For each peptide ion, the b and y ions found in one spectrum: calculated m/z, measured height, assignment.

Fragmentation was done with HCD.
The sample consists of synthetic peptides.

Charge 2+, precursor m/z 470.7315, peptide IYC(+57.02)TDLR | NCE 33
mz:664.308 int:999 y5
mz:288.203 int:936 y2
mz:827.372 int:653 y6
mz:175.119 int:241 y1
mz:504.278 int:203 y4
mz:277.155 int:93 b2
mz:403.230 int:62 y3
mz:332.658 int:22 y5(2+)
mz:414.189 int:17 y6(2+)
mz:437.185 int:10 b3

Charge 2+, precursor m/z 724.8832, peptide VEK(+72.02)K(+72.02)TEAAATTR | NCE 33
mz:820.416 int:999 y8
mz:1020.532 int:627 y9
mz:429.234 int:297 b3
mz:719.368 int:294 y7
mz:590.326 int:254 y6
mz:1220.648 int:239 y10
mz:610.828 int:188 y10(2+)
mz:519.289 int:153 y5
mz:448.251 int:129 y4
mz:175.119 int:97 y1
mz:229.118 int:96 b2
mz:377.214 int:83 y3
mz:276.167 int:41 y2
mz:629.350 int:29 b4
mz:1349.691 int:24 y11
mz:675.349 int:14 y11(2+)
mz:510.770 int:13 y9(2+)
mz:360.188 int:10 y7(2+)
mz:1001.515 int:9 b8
mz:730.398 int:7 b5

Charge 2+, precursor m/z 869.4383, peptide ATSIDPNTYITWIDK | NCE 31
mz:1250.642 int:999 y10
mz:173.092 int:434 b2
mz:147.113 int:369 y1
mz:375.224 int:350 y3
mz:262.140 int:274 y2
mz:775.435 int:255 y6
mz:662.351 int:235 y5
mz:625.824 int:227 y10(2+)
mz:1365.668 int:217 y11
mz:561.303 int:186 y4
mz:1039.546 int:156 y8
mz:373.208 int:147 b4
mz:260.124 int:147 b3
mz:1153.589 int:138 y9
mz:938.498 int:106 y7
mz:1076.526 int:87 b10
mz:488.235 int:59 b5
mz:683.338 int:24 y11(2+)

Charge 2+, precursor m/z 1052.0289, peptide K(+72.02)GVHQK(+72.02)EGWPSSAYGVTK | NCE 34
mz:909.468 int:999 y9
mz:1194.590 int:911 b9
mz:1008.511 int:780 b8
mz:248.160 int:650 y2
mz:494.272 int:472 b4
mz:567.314 int:436 y5
mz:404.250 int:432 y4
mz:147.113 int:426 y1
mz:822.447 int:411 b6
mz:622.331 int:409 b5
mz:951.489 int:338 b7
mz:1152.568 int:260 y11
mz:258.145 int:215 b2
mz:357.213 int:203 b3
mz:1281.611 int:202 y12
mz:1481.727 int:191 y13
mz:638.351 int:172 y6

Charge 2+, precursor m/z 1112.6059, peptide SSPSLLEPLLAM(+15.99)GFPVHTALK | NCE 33
mz:811.420 int:999 b8
mz:924.504 int:613 b9
mz:472.240 int:587 b5
mz:359.156 int:336 b4
mz:147.113 int:320 y1
mz:585.324 int:299 b6
mz:714.367 int:255 b7
mz:1037.588 int:123 b10
mz:1039.553 int:91 b20(2+)
mz:1108.625 int:87 b11
mz:260.197 int:62 y2
mz:272.124 int:43 b3

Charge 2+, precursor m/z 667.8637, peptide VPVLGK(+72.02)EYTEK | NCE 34
mz:1039.531 int:999 y8
mz:926.447 int:794 y7
mz:197.128 int:779 b2
mz:1138.599 int:441 y9
mz:618.330 int:410 y10(2+)
mz:540.266 int:164 y4
mz:296.197 int:160 b3
mz:669.309 int:147 y5
mz:1235.652 int:139 y10
mz:377.203 int:112 y3
mz:869.425 int:108 y6
mz:147.113 int:105 y1
mz:409.281 int:65 b4
mz:276.155 int:41 y2
mz:520.269 int:37 y8(2+)
mz:795.461 int:25 b7
mz:666.419 int:18 b6
mz:569.803 int:10 y9(2+)
mz:466.302 int:9 b5

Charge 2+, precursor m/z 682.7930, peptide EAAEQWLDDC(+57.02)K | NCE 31
mz:201.087 int:999 b2
mz:307.143 int:908 y2
mz:650.281 int:864 y5
mz:836.361 int:799 y6
mz:537.197 int:778 y4
mz:422.170 int:421 y3
mz:147.113 int:329 y1
mz:272.124 int:293 b3
mz:1164.499 int:272 y9
mz:964.419 int:222 y7
mz:1093.462 int:189 y8
mz:482.713 int:117 y7(2+)
mz:529.225 int:95 b5
mz:401.167 int:91 b4
mz:715.305 int:47 b6
mz:1235.536 int:23 y10
mz:325.644 int:22 y5(2+)
mz:618.272 int:14 y10(2+)
mz:418.684 int:13 y6(2+)

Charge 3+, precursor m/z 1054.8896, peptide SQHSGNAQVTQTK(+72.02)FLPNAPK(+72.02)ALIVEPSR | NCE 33
mz:1463.822 int:999 y13
mz:1181.689 int:599 y10
mz:359.204 int:240 y3
mz:909.417 int:174 b9
mz:591.348 int:166 y10(2+)
mz:884.520 int:163 y8
mz:700.399 int:155 y6
mz:587.315 int:143 y5
mz:488.246 int:135 y4
mz:810.349 int:120 b8
mz:813.483 int:115 y7
mz:1576.906 int:113 y14
mz:732.414 int:111 y13(2+)
mz:1252.726 int:105 y11
mz:1239.571 int:89 b12
mz:1699.840 int:88 b15
mz:682.290 int:74 b7
mz:1586.756 int:72 b14
mz:1366.769 int:72 y12
mz:1138.524 int:70 b11
mz:1723.974 int:65 y15
mz:1010.465 int:59 b10
mz:175.119 int:52 y1
mz:1084.636 int:44 y9
mz:353.157 int:43 b3
mz:1439.687 int:36 b13
mz:788.956 int:34 y14(2+)
mz:611.253 int:30 b6
mz:626.867 int:25 y11(2+)
mz:620.289 int:24 b12(2+)
mz:440.189 int:22 b4
mz:455.212 int:12 b9(2+)
mz:216.098 int:11 b2
mz:505.736 int:9 b10(2+)

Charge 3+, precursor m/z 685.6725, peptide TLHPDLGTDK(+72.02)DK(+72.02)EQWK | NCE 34
mz:905.436 int:999 y6
mz:352.198 int:903 b3
mz:333.192 int:697 y2
mz:790.409 int:485 y5
mz:590.293 int:480 y4
mz:147.113 int:462 y1
mz:950.458 int:309 b9
mz:461.251 int:236 y3
mz:1105.552 int:229 y7
mz:1265.601 int:212 b11
mz:564.278 int:211 b5
mz:734.383 int:197 b7
mz:677.362 int:195 b6
mz:1220.579 int:158 y8
mz:553.280 int:91 y7(2+)
mz:1150.574 int:87 b10
mz:215.139 int:63 b2
mz:835.431 int:59 b8
mz:395.708 int:51 y5(2+)

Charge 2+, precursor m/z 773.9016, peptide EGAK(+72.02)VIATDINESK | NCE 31
mz:990.510 int:999 y9
mz:877.426 int:682 y8
mz:1089.579 int:439 y10
mz:458.225 int:369 b4
mz:806.389 int:284 y7
mz:477.230 int:258 y4
mz:147.113 int:228 y1
mz:557.293 int:206 b5
mz:590.314 int:161 y5
mz:705.341 int:147 y6
mz:363.187 int:127 y3
mz:234.145 int:115 y2
mz:187.071 int:74 b2
mz:670.377 int:73 b6
mz:1289.695 int:58 y11
mz:258.108 int:46 b3
mz:545.293 int:44 y10(2+)
mz:495.759 int:16 y9(2+)
mz:1360.732 int:14 y12
mz:1070.573 int:11 b10
mz:1313.658 int:6 b12

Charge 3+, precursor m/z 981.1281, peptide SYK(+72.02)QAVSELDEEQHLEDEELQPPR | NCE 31
mz:369.224 int:999 y3
mz:451.219 int:689 b3
mz:1097.001 int:645 y18(2+)
mz:175.119 int:481 y1
mz:1146.535 int:343 y19(2+)
mz:1362.665 int:239 y11
mz:868.452 int:203 y7
mz:1225.606 int:198 y10
mz:1182.053 int:198 y20(2+)
mz:650.314 int:184 b5
mz:610.367 int:167 y5
mz:988.963 int:157 y16(2+)
mz:497.283 int:153 y4
mz:749.383 int:139 b6
mz:1112.522 int:126 y9
mz:1053.485 int:116 y17(2+)
mz:983.479 int:102 y8
mz:579.277 int:95 b4
mz:1246.083 int:90 y21(2+)
mz:1346.141 int:80 y22(2+)
mz:739.410 int:79 y6
mz:492.243 int:78 y8(2+)
mz:874.908 int:70 y14(2+)
mz:681.836 int:65 y11(2+)
mz:932.421 int:59 y15(2+)
mz:1490.723 int:58 y12
mz:810.387 int:56 y13(2+)
mz:790.360 int:46 b13(2+)
mz:251.103 int:31 b2
mz:965.457 int:23 b8
mz:979.953 int:22 b16(2+)
mz:597.288 int:18 b10(2+)
mz:1748.809 int:11 y14
mz:1976.920 int:11 y16
mz:290.142 int:10 b4(2+)
mz:1037.466 int:9 b17(2+)
mz:1078.542 int:8 b9
mz:858.889 int:6 b14(2+)
mz:1427.672 int:6 y23(2+)

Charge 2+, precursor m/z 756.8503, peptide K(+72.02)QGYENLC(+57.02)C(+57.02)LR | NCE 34
mz:175.119 int:999 y1
mz:329.182 int:725 b2
mz:835.391 int:427 y6
mz:386.203 int:346 b3
mz:288.203 int:269 y2
mz:1312.577 int:88 y10
mz:549.267 int:80 b4
mz:678.309 int:75 b5
mz:721.348 int:66 y5

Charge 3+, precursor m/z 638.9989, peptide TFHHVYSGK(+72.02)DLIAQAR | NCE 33
mz:445.252 int:999 y4
mz:558.336 int:699 y5
mz:786.447 int:523 y7
mz:175.119 int:459 y1
mz:622.788 int:385 b10(2+)
mz:1244.569 int:310 b10
mz:622.310 int:293 b5
mz:671.420 int:288 y6
mz:523.241 int:248 b4
mz:374.215 int:195 y3
mz:785.373 int:174 b6
mz:386.182 int:157 b3
mz:872.405 int:123 b7
mz:929.426 int:86 b8
mz:1129.542 int:84 b9
mz:565.275 int:72 b9(2+)
mz:246.156 int:67 y2

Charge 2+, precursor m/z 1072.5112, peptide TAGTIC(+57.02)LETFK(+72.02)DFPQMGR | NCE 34
mz:735.361 int:999 y6
mz:588.292 int:745 y5
mz:1298.620 int:482 y10
mz:1427.662 int:352 y11
mz:1197.572 int:303 y9
mz:1050.504 int:301 y8
mz:850.388 int:260 y7
mz:173.092 int:239 b2
mz:1540.746 int:231 y12
mz:175.119 int:217 y1
mz:331.161 int:213 b4
mz:230.114 int:151 b3
mz:232.140 int:147 y2
mz:363.181 int:98 y3
mz:444.245 int:52 b5
mz:491.239 int:44 y4
mz:957.958 int:19 y15(2+)
mz:599.290 int:11 y9(2+)